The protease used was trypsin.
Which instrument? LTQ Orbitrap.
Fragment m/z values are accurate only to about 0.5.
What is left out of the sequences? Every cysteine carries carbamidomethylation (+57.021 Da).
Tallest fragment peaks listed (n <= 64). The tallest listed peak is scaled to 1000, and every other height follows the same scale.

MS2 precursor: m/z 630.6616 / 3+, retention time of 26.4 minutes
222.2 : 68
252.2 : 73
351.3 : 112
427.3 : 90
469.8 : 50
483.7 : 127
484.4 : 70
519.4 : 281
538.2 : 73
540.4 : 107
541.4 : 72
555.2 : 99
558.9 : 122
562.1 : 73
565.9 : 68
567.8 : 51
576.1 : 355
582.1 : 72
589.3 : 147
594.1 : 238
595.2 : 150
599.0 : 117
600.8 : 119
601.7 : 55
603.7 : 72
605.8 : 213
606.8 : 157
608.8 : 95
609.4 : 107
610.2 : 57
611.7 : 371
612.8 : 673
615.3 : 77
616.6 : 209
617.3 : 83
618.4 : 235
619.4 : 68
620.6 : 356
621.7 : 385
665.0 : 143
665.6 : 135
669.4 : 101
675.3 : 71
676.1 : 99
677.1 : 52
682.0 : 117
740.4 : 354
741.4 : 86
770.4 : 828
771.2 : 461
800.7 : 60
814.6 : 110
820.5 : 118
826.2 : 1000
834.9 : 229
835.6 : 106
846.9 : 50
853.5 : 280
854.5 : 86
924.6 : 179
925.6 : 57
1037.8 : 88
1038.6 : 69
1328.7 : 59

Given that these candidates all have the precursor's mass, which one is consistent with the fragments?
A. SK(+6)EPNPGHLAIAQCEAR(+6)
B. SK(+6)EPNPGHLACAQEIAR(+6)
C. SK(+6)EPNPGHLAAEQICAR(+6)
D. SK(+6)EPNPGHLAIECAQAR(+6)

Result: A, SK(+6)EPNPGHLAIAQCEAR(+6).

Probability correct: 99%
Explained peaks: 222.2 = b2, 252.2 = y2, 351.3 = b3, 427.3 = b8 2+ or y7 2+, 483.7 = b9 2+, 519.4 = y9 2+ or b10 2+, 576.1 = b11 2+, 611.7 = b12 2+, 616.6 = y11 2+, 665.0 = y12 2+, 669.4 = y5, 675.3 = b13 2+, 740.4 = y6, 741.4 = y6 M+1, 770.4 = y14 2+, 826.2 = y15-H2O 2+, 834.9 = y15 2+, 853.5 = y7 or b8, 924.6 = y8, 925.6 = y8 M+1, 1037.8 = y9 or b10, 1328.7 = y12